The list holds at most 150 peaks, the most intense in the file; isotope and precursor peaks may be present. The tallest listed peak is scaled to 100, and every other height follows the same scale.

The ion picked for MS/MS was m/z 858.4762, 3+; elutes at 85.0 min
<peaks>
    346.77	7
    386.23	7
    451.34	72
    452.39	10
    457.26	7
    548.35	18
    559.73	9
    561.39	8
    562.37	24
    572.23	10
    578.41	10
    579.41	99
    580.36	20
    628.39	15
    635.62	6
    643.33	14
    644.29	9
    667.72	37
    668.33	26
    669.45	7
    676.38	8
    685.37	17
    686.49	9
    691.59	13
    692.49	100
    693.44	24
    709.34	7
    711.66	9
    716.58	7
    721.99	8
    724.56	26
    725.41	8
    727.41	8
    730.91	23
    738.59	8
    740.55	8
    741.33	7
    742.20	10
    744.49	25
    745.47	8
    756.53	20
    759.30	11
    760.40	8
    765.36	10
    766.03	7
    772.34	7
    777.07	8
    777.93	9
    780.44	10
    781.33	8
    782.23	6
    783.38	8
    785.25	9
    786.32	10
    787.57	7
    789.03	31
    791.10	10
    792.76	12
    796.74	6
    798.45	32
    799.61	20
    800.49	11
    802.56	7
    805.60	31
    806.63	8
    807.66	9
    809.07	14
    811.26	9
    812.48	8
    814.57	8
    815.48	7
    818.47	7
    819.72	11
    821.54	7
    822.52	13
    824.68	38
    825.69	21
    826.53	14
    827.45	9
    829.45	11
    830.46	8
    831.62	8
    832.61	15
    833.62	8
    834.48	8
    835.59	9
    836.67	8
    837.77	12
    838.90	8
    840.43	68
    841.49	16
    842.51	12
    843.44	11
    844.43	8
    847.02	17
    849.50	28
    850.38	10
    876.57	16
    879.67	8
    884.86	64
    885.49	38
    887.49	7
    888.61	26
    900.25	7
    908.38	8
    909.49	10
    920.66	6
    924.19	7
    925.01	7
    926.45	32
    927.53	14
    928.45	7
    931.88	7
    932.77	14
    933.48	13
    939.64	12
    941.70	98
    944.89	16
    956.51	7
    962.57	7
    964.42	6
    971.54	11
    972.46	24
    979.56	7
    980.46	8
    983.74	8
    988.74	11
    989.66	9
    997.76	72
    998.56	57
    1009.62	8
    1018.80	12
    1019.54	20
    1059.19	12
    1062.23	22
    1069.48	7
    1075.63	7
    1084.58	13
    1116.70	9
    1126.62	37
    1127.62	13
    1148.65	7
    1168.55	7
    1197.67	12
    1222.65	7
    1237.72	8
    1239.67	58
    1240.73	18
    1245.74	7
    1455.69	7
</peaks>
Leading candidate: TNQIDLLQAEISENQAIIQK[TMTpro] (99%)
PTMs: a TMTpro tag on K20 | Calculated mass: 2572.4033 Da | Error: +1.4 ppm | Protein: Golgin subfamily B member 1 (GOLGB1, Q14789) | Protein positions: 1105-1124
What each peak is:
692.49 y3
579.41 y2
941.70 b17++
451.34 y1
840.43 b15-H2O++
884.86 b16++
1239.67 b11
824.68 y12++
1126.62 b10
798.45 b7
926.45 b8
805.60 y4
789.03 y11++
849.50 b15++
888.61 y13++
724.56 y10++
562.37 y2-NH3
693.44 y3 isotope
1062.23 b19++
580.36 y2 isotope
799.61 b7 isotope
1240.73 b11 isotope
685.37 b6
876.57 y5
927.53 b8 isotope
1127.62 b10 isotope
1059.19 y16++
909.49 b8-NH3
452.39 y1 isotope
572.23 b5
686.49 b6 isotope
561.39 y2-H2O
806.63 y4 isotope
1455.69 b13
1222.65 b11-NH3
979.56 b9-H2O
346.77 y3++
787.57 y4-H2O
457.26 b4

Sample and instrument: Organism(s): Homo sapiens. Experimental condition: strain: neuroblastoma cell line expressing inducible ALK-BirA*; material: cells; extract: streptavidin pull-down of biotinylated proteins. Cleaved with trypsin. Run on Orbitrap Fusion Lumos, fragmented with CID. The fragment scans are low resolution (about ±0.5 m/z).